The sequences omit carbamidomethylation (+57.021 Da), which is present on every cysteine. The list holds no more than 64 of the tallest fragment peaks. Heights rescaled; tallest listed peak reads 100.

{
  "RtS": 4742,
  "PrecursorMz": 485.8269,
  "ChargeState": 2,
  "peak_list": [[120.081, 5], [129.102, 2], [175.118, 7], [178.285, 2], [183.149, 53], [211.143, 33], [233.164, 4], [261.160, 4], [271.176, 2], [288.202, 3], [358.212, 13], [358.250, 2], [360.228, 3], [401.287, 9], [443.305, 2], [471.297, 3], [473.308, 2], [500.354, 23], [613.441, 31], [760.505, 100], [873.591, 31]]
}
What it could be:
1. PLFLVLIR [99%]
Calculated monoisotopic mass: 969.6375 Da
Backbone bonds with an ion: 7 of 7
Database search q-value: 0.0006
Precursor neutral mass: 969.639 Da
Order taken from the database: none
Ion assignments: y1 (175.118) | y2 (288.202) | y3 (401.287) | y4 (500.354) | y5 (613.441) | y6 (760.505) | y7 (873.591) | b2 (211.143) | b3 (358.212) | b4 (471.297) | y2-NH3 (271.176) | a2 (183.149) | int LF-CO (233.164) | int LF (261.160) | int FLV (360.228) | int LFLV (473.308) | imm(F) (120.081)

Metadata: Sample from Mus musculus. The study asks whether the muscle-specific E3 ubiquitin ligase MuRF1 is required for muscle wasting caused by pancreatic cancer. Wild-type and MuRF1 knockout mice received orthotopic KPC pancreatic tumor cells or saline (sham), and tibialis anterior muscles were collected over tumor progression. This dataset covers the ubiquitinome, measured on pooled muscle samples per group. Conditions of this sample: material: tibialis anterior muscle (pooled); extract: diGly (K-ε-GG) ubiquitin remnant peptide enrichment. The protease here was trypsin. Tandem mass spectra were obtained on Orbitrap Fusion Lumos by means of HCD fragmentation.